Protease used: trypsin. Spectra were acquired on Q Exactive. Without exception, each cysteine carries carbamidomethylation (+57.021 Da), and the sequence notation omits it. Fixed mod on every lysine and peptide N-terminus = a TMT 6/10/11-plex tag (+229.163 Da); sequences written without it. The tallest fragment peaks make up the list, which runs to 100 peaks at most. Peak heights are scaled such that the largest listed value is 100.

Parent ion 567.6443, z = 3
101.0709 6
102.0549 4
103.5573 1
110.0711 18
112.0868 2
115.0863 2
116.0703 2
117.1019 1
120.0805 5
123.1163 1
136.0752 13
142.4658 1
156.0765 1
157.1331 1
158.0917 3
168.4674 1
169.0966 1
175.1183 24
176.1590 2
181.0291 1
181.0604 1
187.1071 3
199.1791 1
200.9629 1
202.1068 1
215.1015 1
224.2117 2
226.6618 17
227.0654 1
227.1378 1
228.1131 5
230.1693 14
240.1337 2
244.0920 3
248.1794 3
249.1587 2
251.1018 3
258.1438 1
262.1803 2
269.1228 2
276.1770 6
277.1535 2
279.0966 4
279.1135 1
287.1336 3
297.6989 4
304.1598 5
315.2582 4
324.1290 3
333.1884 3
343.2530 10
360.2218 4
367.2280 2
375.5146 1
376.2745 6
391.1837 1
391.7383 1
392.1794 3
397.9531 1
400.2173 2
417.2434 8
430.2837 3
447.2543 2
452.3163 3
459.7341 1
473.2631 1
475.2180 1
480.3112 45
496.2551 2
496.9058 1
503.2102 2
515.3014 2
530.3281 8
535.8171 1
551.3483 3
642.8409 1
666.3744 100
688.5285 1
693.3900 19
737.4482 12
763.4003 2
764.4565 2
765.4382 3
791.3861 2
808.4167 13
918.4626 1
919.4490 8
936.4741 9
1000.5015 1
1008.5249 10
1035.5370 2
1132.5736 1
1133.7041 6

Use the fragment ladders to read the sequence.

The neutral mass calculated from the precursor m/z 567.6443 and charge 3+ is 1699.911 Da.

y series (read from the C-terminus; start 19.018, water plus a proton):
y1 175.1183: +156.1005 = R
y2 304.1598: +129.0415 = E
y3 417.2434: +113.0836 = L/I
y4 530.3281: +113.0847 = L/I
y5 693.3900: +163.0619 = Y
y6 808.4167: +115.0267 = D
y7 936.4741: +128.0574 = Q
y8 1035.5370: +99.0629 = V
Subtracting the last y ion from MH+: 665.38 = residues not identified by this step

b series | from N-terminus | start H+ (1.007):
b1 343.2530: +342.2457 = L/I with the terminal +229.16
b2 480.3112: +137.0582 = H
b3 551.3483: +71.0371 = A
b4 666.3744: +115.0261 = D
b5 765.4382: +99.0638 = V
b7 1008.5249: +243.0867 = perhaps D + Q, or E + N, or G + W (order unknown)

The match is the peptide LHADVQDYLIER. Its calculated mass is 1699.910 Da. Telling L from I takes more than these masses.

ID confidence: firm, 99%
Assignments: 101.0709: imm(Q) | 102.0549: imm(E) | 110.0711: imm(H) | 112.0868: imm(R-NH3) | 136.0752: imm(Y) | 158.0917: y1-NH3 | 175.1183: y1 | 187.1071: internal DV-CO | 215.1015: internal DV | 230.1693: tag ion | 244.0920: internal QD | 249.1587: internal YL-CO | 251.1018: internal DY-CO | 276.1770: b3^2+ | 277.1535: internal YL | 279.0966: internal DY | 287.1336: y2-NH3 | 304.1598: y2 | 315.2582: a1 | 324.1290: internal HAD | 343.2530: b1 | 392.1794: internal DYL | 400.2173: y3-NH3 | 417.2434: y3 | 447.2543: b6^2+ | 452.3163: a2 | 459.7341: y7-H2O^2+ | 480.3112: b2 | 496.2551: b7-NH3^2+ | 530.3281: y4 | 551.3483: b3 | 642.8409: b9^2+ | 666.3744: b4 | 693.3900: y5 | 737.4482: a5 | 765.4382: b5 | 791.3861: y6-NH3 | 808.4167: y6 | 918.4626: y7-H2O | 919.4490: y7-NH3 | 936.4741: y7 | 1008.5249: b7 | 1035.5370: y8